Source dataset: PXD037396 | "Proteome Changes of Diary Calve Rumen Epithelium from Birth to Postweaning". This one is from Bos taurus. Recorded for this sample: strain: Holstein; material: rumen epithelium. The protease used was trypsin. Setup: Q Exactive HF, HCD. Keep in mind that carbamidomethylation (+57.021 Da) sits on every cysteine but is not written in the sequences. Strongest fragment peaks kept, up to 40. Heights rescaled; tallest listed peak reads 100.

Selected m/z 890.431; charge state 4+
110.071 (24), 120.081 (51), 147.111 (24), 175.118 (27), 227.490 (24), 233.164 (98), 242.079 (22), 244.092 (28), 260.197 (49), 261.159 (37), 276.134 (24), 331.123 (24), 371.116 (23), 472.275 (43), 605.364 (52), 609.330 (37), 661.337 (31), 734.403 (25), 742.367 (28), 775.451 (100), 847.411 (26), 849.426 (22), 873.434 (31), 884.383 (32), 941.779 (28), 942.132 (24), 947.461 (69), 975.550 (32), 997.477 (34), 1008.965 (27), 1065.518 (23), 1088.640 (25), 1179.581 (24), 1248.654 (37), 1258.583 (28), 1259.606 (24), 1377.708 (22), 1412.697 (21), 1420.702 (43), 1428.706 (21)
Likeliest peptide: LFQDSGAPDGTLNIIHGQHEAVNFICDHPDIK
Probability: 0.90
Mods: only the fixed ones; Intensity explained: 54%; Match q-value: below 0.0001; Organism: Bos taurus
Assigned peaks: [(147.11, "y1"), (260.20, "y2"), (472.28, "y4"), (609.33, "y5"), (884.38, "y7"), (997.48, "y8"), (1258.58, "y10"), (1428.71, "y12"), (1008.97, "y17(2+)"), (1065.52, "y18(2+)"), (1420.70, "y25(2+)"), (947.46, "y25(3+)"), (261.16, "b2"), (1412.70, "b14-NH3"), (233.16, "a2"), (244.09, "internal-QD"), (276.13, "internal-FQ"), (331.12, "internal-QDS"), (110.07, "immonium H"), (120.08, "immonium F")]